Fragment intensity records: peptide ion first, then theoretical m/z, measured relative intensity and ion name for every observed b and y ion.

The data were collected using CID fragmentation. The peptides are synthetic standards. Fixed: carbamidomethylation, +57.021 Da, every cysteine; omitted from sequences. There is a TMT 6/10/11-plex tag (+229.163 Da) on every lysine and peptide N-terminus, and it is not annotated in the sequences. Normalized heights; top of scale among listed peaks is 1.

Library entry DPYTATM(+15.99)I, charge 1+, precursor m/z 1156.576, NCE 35
345.197;0.21 b1
380.185;0.02 y3
442.250;0.03 b2
552.270;0.02 y5
605.313;0.45 b3
706.361;0.47 b4
777.398;0.85 b5
812.386;1.00 y7
878.446;0.99 b6
1025.481;0.59 b7

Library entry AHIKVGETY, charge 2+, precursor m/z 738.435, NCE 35
283.129;0.01 y2
301.207;0.13 b1
438.266;0.19 b2
454.808;0.44 b4^2
504.342;0.35 b5^2
519.805;0.02 y7^2
532.853;0.18 b6^2
551.350;0.15 b3
568.261;0.03 y5
588.335;0.11 y8^2
597.374;1.00 b7^2
647.898;0.32 b8^2
908.608;0.04 b4
925.519;0.34 y6
1007.677;0.02 b5
1038.603;0.18 y7
1175.662;0.21 y8
1193.741;0.02 b7

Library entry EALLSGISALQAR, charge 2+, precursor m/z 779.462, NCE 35
246.156;0.02 y2
359.213;0.36 b1
374.215;0.05 y3
430.250;0.54 b2
487.299;0.06 y4
543.334;0.85 b3
558.336;0.08 y5
645.368;0.31 y6
656.418;0.71 b4
743.450;0.34 b5
758.452;0.21 y7
800.472;0.32 b6
815.473;0.47 y8
902.505;1.00 y9
913.556;0.29 b7
1000.588;0.15 b8
1015.589;0.78 y10
1071.625;0.10 b9
1128.674;0.40 y11
1184.709;0.18 b10
1199.711;0.54 y12
1312.767;0.08 b11
1383.804;0.15 b12

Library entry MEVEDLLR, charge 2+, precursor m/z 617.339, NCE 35
175.119;0.03 y1
288.203;0.02 y2
361.211;0.05 b1
372.716;0.01 y6^2
401.287;0.60 y3
490.253;0.19 b2
516.314;0.15 y4
589.322;0.68 b3
645.357;0.03 y5
718.364;0.19 b4
744.425;0.13 y6
833.391;1.00 b5
873.468;0.09 y7
946.475;0.23 b6
1059.559;0.15 b7

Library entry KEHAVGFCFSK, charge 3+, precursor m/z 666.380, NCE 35
294.218;0.02 b1^2
358.739;0.38 b2^2
376.276;0.20 y1
385.707;0.02 y4^2
427.268;0.85 b3^2
459.241;0.02 y5^2
462.787;0.92 b4^2
463.308;0.88 y2
487.752;0.01 y6^2
512.321;1.00 b5^2
537.286;0.02 y7^2
540.832;0.73 b6^2
572.805;0.02 y8^2
587.428;0.09 b1
610.376;0.53 y3
614.366;0.66 b7^2
641.334;0.08 y9^2
694.381;0.27 b8^2
705.856;0.01 y10^2
716.471;0.12 b2
767.916;0.12 b9^2
770.407;0.59 y4
811.432;0.14 b10^2
853.530;0.11 b3
917.475;0.26 y5
924.567;0.09 b4
974.497;0.84 y6
1023.635;0.04 b5
1073.565;0.32 y7
1080.657;0.04 b6
1144.602;0.11 y8
1227.725;0.02 b7
1281.661;0.05 y9

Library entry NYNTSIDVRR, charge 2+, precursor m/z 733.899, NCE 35
331.220;0.01 y2
344.213;0.04 b1
430.288;0.51 y3
507.276;0.02 b2
545.315;0.06 y4
562.296;0.04 y9^2
621.319;0.08 b3
646.843;0.26 b9^2
658.399;0.05 y5
722.367;0.14 b4
809.399;0.02 b5
846.479;0.02 y7
922.483;0.07 b6
960.522;0.03 y8
1037.510;1.00 b7
1123.585;0.02 y9
1136.578;0.03 b8
1292.680;0.63 b9

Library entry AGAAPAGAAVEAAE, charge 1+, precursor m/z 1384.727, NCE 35
429.266;0.17 b3
500.303;0.40 b4
597.356;0.05 b5
668.393;0.18 b6
725.414;0.18 b7
796.451;0.45 b8
867.489;0.73 b9
885.431;0.27 y10
956.468;0.06 y11
966.557;0.66 b10
1084.527;0.03 y13
1095.600;1.00 b11
1166.637;0.81 b12
1237.674;0.87 b13